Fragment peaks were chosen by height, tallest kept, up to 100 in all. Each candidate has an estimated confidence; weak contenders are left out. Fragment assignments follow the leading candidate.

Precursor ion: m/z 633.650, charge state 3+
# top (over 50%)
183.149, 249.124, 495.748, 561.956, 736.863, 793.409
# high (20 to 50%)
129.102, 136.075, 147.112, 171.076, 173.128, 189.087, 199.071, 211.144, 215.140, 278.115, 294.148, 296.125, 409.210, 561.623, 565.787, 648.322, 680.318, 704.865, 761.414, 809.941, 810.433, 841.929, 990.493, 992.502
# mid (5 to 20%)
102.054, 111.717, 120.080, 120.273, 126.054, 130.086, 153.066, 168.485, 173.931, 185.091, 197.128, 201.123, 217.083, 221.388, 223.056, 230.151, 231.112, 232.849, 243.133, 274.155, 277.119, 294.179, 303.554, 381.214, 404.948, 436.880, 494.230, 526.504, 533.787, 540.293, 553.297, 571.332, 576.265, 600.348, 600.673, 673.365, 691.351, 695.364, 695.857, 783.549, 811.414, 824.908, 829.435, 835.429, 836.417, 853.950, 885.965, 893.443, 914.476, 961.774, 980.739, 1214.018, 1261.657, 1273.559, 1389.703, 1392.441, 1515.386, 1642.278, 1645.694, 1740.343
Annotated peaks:
m/z 102.054: a1
m/z 120.080: imm(F)
m/z 129.102: y1-H2O
m/z 130.086: y1-NH3
m/z 136.075: imm(Y)
m/z 147.112: y1
m/z 189.087: a2
m/z 199.071: b2-H2O
m/z 217.083: b2
m/z 230.151: y2-CH4SO
m/z 277.119: y2-NH3
m/z 294.148: y2
m/z 296.125: b3-H2O
m/z 409.210: b4-H2O
m/z 494.230: y4
m/z 533.787: y9-CH4SO^2
m/z 540.293: b5
m/z 553.297: internal PLLND
m/z 561.623: y14^3
m/z 561.956: y14^3 13C
m/z 565.787: y9^2
m/z 648.322: y11-CH4SO^2
m/z 680.318: y11^2
m/z 704.865: y12-CH4SO^2
m/z 736.863: y12^2
m/z 793.409: y13^2
m/z 811.414: y7
m/z 841.929: y14^2
First choice: ESPLLNDYRGFLAEM(+15.99)K (confident, 99%)
PTMs: oxidation on M15 | Formula: C84H131N21O27S | Calculated monoisotopic mass: 1897.9244 Da | Matched intensity: 48% | Residues whose order the peaks leave open: E1-S2, N6-D7, Y8-R9, G10-L12, A13-E14

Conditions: Species: Homo sapiens. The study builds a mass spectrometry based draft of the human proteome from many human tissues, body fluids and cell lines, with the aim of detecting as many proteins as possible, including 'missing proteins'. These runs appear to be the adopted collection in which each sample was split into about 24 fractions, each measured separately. Digest: trypsin. These are HCD spectra.